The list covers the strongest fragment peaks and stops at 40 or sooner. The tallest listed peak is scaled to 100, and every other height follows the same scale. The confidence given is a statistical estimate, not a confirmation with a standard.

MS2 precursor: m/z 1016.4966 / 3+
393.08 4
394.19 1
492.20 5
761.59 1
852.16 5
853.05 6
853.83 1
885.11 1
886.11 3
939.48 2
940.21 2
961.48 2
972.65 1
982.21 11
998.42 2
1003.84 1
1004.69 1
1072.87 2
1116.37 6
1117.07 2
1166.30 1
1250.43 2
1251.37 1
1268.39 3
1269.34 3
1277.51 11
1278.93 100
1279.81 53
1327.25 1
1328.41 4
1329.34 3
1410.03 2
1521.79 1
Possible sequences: no reliable match
Precursor neutral mass: 3046.468 Da

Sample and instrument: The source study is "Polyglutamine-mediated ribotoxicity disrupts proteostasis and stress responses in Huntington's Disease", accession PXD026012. The study covers Homo sapiens and Mus musculus. Recorded for this sample: method: CID, ion trap MS/MS peak list (MaxQuant). The digest was prepared with trypsin. Fragment m/z values are accurate only to about 0.5.